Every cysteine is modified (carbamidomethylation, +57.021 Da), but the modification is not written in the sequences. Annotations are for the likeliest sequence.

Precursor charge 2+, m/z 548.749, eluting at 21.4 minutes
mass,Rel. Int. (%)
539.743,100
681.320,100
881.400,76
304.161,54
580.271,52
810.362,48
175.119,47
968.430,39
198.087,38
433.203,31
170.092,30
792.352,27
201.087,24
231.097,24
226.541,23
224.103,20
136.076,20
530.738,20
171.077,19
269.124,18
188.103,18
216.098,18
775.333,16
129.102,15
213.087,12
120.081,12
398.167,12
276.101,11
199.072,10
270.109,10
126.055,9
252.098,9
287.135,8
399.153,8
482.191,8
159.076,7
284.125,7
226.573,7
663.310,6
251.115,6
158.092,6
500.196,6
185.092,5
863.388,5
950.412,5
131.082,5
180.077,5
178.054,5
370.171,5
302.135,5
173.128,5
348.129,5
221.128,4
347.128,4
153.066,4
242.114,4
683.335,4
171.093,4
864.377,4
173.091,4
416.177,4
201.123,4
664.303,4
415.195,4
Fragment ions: 175.119 = y(1), 304.161 = y(2), 433.203 = y(3), 580.271 = y(4), 681.320 = y(5), 810.362 = y(6), 881.400 = y(7), 968.430 = y(8), 216.098 = b(2), 287.135 = b(3), 416.177 = b(4), 158.092 = y(1)-NH3, 415.195 = y(3)-H2O, 663.310 = y(5)-H2O, 792.352 = y(6)-H2O, 863.388 = y(7)-H2O, 864.377 = y(7)-NH3, 950.412 = y(8)-H2O, 198.087 = b(2)-H2O, 199.072 = b(2)-NH3, 269.124 = b(3)-H2O, 270.109 = b(3)-NH3, 398.167 = b(4)-H2O, 399.153 = b(4)-NH3, 500.196 = b(5)-NH3, 775.333 = b(7)-H2O, 188.103 = a(2), 539.743 = p-H2O++, 131.082 = SA-CO internal, 159.076 = SA internal, 173.091 = AE-CO internal, 201.087 = AE internal, 213.087 = ET-H2O internal, 231.097 = ET internal, 284.125 = AET-H2O internal, 302.135 = AET internal, 120.081 = immonium F
Rank 1: QSAETFEER
Estimated confidence: 0.99
Calculated mass: 1095.4833 Da
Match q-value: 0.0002
Source protein: Small ribosomal subunit protein uS5 (rpsE, A0ABX5QRI3)
Measured neutral mass: 1095.483 Da
Order not shown by the fragments: none

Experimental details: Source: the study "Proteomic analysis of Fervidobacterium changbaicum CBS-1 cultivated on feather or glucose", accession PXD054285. Sample species: Fervidobacterium changbaicum. The sample: strain: CBS-1; genome: CP026721. Digested with trypsin. The spectra were recorded on Orbitrap Exploris 480.